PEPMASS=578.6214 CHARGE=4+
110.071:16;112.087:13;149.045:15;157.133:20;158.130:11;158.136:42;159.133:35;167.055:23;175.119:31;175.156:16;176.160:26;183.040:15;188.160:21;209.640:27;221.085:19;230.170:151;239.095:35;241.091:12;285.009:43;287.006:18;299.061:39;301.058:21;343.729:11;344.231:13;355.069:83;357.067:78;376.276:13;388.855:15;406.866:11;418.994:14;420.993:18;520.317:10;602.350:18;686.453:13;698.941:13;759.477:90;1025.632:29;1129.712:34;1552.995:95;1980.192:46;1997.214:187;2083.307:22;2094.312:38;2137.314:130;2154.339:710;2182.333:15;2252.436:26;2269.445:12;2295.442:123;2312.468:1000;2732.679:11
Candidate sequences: {"(+229.16)-GK(+229.16)DIGK(+229.16)PIEK(+229.16)GPR": "90%"}
PTMs: a TMT 6/10/11-plex tag on the N-terminus, a TMT 6/10/11-plex tag on K2, a TMT 6/10/11-plex tag on K6 and a TMT 6/10/11-plex tag on K10; Formula: C93[13C]16H187N23[15N]4O26; Calculated monoisotopic mass: 2310.4559 Da; Protein's organism: Homo sapiens; Measured neutral mass: 2310.456 Da; Stretches of unproven order: G1-D3, I4-K6, P7-E9, K10-P12
Ions assigned: imm R-17 112.087, y1 175.119, whole tag 230.170, y4^2 343.729, y4 686.453, b3 759.477, y7 1025.632, y10 1552.995

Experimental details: Derived from Homo sapiens. Sample details: strain: SPC2 induced pluripotent stem cell line; material: iPSC-derived alveolar epithelial type 2 cells; time: day 113 of differentiation; medium: CK+DCI medium, 3D Matrigel alveolospheres. Proteolysis was carried out with trypsin. Instrument of acquisition: Q Exactive HF-X. These are deconvoluted peaks, so an ion of higher charge, the precursor included, can appear at its 1+ m/z.